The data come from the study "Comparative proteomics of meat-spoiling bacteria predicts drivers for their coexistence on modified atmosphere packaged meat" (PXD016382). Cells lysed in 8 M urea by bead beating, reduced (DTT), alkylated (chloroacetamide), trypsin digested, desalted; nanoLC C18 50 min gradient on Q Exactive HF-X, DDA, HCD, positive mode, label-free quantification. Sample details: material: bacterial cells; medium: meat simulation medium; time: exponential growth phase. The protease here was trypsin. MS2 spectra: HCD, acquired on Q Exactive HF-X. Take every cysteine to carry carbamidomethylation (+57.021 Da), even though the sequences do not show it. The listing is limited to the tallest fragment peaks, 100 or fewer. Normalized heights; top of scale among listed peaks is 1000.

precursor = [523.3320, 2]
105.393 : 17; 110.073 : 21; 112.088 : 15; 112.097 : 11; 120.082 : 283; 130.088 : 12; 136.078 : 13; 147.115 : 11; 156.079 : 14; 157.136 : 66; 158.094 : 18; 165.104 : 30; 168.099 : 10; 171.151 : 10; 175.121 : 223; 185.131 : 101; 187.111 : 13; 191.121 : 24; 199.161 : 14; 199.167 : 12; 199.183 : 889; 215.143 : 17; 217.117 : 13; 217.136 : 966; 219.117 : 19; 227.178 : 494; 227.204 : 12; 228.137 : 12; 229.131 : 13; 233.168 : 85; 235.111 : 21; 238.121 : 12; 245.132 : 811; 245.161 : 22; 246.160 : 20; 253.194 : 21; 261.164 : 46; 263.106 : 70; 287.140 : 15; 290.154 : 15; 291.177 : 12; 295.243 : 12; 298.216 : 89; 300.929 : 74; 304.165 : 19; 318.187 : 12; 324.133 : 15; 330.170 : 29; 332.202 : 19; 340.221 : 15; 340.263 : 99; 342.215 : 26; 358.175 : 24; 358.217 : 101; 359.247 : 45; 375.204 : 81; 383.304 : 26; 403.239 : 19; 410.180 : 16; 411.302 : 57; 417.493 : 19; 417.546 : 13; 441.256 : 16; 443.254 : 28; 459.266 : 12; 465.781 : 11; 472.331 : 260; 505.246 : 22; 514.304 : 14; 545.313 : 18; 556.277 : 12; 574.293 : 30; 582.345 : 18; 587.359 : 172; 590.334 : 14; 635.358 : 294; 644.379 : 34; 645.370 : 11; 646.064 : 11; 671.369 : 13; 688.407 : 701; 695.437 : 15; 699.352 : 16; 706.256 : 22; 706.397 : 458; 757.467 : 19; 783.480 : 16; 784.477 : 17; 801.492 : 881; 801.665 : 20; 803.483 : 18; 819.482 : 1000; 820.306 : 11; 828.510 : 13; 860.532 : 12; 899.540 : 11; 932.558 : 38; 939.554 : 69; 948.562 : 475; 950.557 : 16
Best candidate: LILAIFAER (confidence 0.99)
Mods: none
Molecular formula: C50H84N12O12
Calculated mass: 1044.6332 Da
Bond coverage: 6 of 8
Order not shown by the fragments: I5-F6
Assigned peaks:
- 819.48: y7
- 199.18: a2
- 227.18: b2
- 706.40: y6
- 635.36: y5
- 120.08: immonium F
- 175.12: y1
- 340.26: b3
- 298.22: ILA internal
- 375.20: y3
- 411.30: b4
- 383.30: a4
- 358.18: y3-NH3
- 505.25: y4-NH3
- 304.17: y2
- 332.20: AIF internal
- 403.24: AIFA internal
- 158.09: y1-NH3
- 287.14: y2-NH3
- 112.09: immonium R-NH3
- 318.19: y5^2
Probably co-isolated: PFITDILAR (2+), giving b2 245.13, y2 246.16, b3 358.22, y3 359.25, b4 459.27, y4 472.33, b5 574.29, y5 587.36, y6 688.41, y7 801.49, y8 948.56